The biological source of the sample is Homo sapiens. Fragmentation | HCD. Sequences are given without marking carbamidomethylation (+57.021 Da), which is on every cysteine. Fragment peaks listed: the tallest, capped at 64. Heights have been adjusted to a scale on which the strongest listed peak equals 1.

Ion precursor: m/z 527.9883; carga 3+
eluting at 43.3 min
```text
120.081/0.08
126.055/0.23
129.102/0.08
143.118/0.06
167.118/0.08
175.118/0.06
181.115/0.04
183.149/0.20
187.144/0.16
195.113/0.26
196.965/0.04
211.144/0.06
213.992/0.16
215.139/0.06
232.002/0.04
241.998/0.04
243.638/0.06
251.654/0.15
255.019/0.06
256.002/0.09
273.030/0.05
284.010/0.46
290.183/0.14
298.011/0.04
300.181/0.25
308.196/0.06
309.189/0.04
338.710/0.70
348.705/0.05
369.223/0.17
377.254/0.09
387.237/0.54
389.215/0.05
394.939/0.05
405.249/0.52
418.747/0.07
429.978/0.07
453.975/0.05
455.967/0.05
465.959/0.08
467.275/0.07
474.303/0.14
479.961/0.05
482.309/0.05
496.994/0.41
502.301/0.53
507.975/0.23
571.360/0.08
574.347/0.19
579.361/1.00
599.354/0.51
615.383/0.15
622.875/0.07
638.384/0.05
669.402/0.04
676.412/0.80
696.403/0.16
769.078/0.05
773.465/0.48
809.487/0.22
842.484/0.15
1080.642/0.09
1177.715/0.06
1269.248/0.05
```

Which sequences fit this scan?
{"LPPPPPPLPPPLPPR": "95%", "PLPPPPPLPPPLPPR": "5%"}

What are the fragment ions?
- internal-PP-CO, 167.118
- y1, 175.118
- a2, 183.149
- internal-PP, 195.113
- b2, 211.144
- y5++, 290.183
- b3, 308.196
- y6++, 338.710
- y3, 369.223
- a4, 377.254
- y7++, 387.237
- internal-PPPP, 389.215
- b4, 405.249
- a5, 474.303
- y4, 482.309
- b5, 502.301
- a6, 571.360
- y5, 579.361
- b6, 599.354
- internal-PLPPPL, 615.383
- y6, 676.412
- b7, 696.403
- y7, 773.465
- b8, 809.487
- y10, 1080.642
- y11, 1177.715

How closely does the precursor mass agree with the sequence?
Computed m/z 527.9887, giving -0.8 ppm error.

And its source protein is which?
Probable E3 ubiquitin-protein ligase DTX3 (DTX3, Q8N9I9), residues 138 to 152.